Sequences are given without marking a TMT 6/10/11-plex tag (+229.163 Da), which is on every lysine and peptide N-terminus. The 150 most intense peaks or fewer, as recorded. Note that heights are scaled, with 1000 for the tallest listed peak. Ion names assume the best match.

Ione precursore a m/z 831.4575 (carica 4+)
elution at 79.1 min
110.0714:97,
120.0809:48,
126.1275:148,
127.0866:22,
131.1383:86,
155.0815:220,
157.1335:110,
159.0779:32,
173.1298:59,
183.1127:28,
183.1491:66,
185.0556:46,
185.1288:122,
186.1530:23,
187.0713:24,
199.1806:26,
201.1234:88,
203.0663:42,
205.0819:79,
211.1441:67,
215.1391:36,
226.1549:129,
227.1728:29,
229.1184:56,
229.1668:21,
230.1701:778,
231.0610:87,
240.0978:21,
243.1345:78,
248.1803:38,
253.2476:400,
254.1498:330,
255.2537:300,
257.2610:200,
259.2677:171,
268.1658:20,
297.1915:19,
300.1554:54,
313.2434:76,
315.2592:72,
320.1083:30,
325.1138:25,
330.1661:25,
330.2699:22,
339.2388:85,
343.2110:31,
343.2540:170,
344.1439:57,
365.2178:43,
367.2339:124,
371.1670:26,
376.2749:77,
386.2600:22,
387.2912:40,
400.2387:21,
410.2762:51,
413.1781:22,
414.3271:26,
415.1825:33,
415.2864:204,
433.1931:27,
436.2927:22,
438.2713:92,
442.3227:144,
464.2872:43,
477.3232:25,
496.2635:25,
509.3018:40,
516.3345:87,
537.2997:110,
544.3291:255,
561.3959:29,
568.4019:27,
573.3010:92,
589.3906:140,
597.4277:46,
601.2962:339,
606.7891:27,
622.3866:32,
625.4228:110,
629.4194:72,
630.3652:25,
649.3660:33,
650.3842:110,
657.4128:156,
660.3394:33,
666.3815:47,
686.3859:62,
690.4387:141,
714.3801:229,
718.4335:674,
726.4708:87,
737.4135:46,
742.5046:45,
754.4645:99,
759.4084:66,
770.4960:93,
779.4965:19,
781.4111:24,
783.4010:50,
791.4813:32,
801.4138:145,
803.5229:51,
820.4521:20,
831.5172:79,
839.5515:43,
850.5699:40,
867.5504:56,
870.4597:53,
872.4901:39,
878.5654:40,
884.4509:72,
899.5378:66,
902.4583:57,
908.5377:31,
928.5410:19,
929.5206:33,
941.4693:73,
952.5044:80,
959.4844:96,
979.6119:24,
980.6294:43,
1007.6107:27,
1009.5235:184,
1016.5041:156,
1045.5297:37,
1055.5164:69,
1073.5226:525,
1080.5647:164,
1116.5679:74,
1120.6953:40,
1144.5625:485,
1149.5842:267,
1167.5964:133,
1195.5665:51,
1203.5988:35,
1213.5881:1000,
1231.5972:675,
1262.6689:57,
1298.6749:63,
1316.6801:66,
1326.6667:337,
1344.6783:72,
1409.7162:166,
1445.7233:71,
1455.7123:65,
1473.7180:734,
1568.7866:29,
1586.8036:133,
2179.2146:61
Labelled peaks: 110.07 (imm(H)), 126.13 (reporter ion), 131.14 (reporter ion), 187.07 (y2-H2O), 205.08 (y2), 230.17 (tag ion), 254.15 (internal-PGV), 268.17 (internal-LPG), 300.16 (internal-LEG), 320.11 (y3), 330.17 (internal-SLE), 344.14 (internal-LDD), 365.22 (internal-PLPG), 367.23 (internal-LPGV), 400.24 (b2-CH4SO), 415.18 (y4-H2O), 433.19 (y4), 438.27 (internal-PGVLA), 464.29 (internal-PLPGV), 537.30 (b3-CH4SO), 544.33 (internal-EGK), 568.40 (internal-KPL), 573.30 (a3), 601.30 (b3), 625.42 (internal-GKPL), 650.38 (b4-CH4SO), 657.41 (internal-LEGK), 686.39 (a4), 714.38 (b4), 737.41 (b5-CH4SO), 783.40 (b5-H2O), 801.41 (b5), 870.46 (y9), 884.45 (b6-H2O), 902.46 (b6), 941.47 (b7-H2O), 952.50 (b8-CH4SO), 959.48 (b7), 1009.52 (b9-CH4SO), 1016.50 (b8), 1045.53 (a9), 1055.52 (b9-H2O), 1073.52 (b9), 1080.56 (b10-CH4SO), 1116.57 (a10), 1144.56 (b10), 1167.60 (b11-CH4SO), 1203.60 (a11), 1213.59 (b11-H2O), 1231.60 (b11), 1316.68 (a12), 1326.67 (b12-H2O), 1344.68 (b12), 1409.72 (b13-CH4SO), 1445.72 (a13), 1455.71 (b13-H2O), 1473.72 (b13), 1568.79 (b14-H2O), 1586.80 (b14), 2179.21 (b18-CH4SO)
Call: M[+15.9949]SHISTGGGASLELLEGKPLPGVLALDDA
Reliability: high
Close rivals: MSH[+15.9949]ISTGGGASLELLEGKPLPGVLALDDA, very low
The site of the modification is ambiguous.
Modified residues: oxidation on M1
Elemental formula: C140[13C]8H246N34[15N]2O47S
Explained intensity: 59%
Protein: Phosphoglycerate kinase (KIW84_010284, A0A9D5BBA5)
Residues: 467-495
Organism: Pisum sativum
Measured neutral mass: 3321.801 Da
Order taken from the database: M1-H3, L15-L20, P21-A25, D28-A29

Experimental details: organism=Lathyrus oleraceus subsp. oleraceus. The digestion used trypsin. The experiment used Q Exactive as its mass spectrometer.